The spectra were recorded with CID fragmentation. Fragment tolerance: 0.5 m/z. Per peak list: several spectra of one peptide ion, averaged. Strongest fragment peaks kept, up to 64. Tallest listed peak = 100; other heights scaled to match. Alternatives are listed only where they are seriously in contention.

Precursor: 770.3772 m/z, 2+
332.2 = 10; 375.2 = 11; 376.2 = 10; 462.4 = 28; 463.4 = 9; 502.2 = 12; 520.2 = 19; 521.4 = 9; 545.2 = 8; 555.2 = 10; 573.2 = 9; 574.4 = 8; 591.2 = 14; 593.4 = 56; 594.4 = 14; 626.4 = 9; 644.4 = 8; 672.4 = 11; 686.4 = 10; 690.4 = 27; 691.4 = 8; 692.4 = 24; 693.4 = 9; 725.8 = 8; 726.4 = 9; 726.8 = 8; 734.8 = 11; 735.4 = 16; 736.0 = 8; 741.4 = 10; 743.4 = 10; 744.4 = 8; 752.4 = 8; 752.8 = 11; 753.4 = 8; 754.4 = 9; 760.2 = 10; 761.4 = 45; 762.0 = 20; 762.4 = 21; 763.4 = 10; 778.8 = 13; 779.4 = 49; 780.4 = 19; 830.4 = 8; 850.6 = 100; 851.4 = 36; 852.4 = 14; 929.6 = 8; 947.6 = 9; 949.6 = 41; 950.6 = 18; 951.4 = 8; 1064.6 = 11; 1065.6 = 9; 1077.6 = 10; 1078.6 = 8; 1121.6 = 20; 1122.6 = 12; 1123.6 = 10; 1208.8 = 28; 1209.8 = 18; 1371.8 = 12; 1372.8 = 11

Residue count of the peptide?
15 amino acid residues.

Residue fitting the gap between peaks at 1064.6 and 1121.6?
The two peaks differ by 57.0; this matches glycine (G), residue mass 57.0.

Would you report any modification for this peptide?
None to report.

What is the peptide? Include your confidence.
APYSGDVASVMSSIR - high

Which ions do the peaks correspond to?
332.2 [b3]; 375.2 [y3]; 462.4 [y4]; 463.4 [y4 isotope]; 573.2 [b6-H2O]; 591.2 [b6]; 593.4 [y5]; 594.4 [y5 isotope]; 672.4 [b7-H2O]; 686.4 [y13 2+]; 690.4 [b7]; 691.4 [b7 isotope]; 692.4 [y6]; 693.4 [y6 isotope]; 743.4 [b8-H2O]; 779.4 [y7]; 780.4 [y7 isotope]; 830.4 [b9-H2O]; 850.6 [y8]; 851.4 [y8 isotope]; 929.6 [b10-H2O]; 947.6 [b10]; 949.6 [y9]; 950.6 [y9 isotope]; 1064.6 [y10]; 1065.6 [y10 isotope]; 1121.6 [y11]; 1122.6 [y11 isotope]; 1208.8 [y12]; 1209.8 [y12 isotope]; 1371.8 [y13]; 1372.8 [y13 isotope]

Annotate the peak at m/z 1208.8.
m/z 1208.8: y12, the last 12 residues (SGDVASVMSSIR), charge 1+.

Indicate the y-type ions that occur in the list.
y3, y4, y5, y6, y7, y8, y9, y10, y11, y12 and y13.

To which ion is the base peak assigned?
m/z 850.6: y8, the last 8 residues (ASVMSSIR), charge 1+.

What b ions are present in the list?
b3, b6, b7 and b10.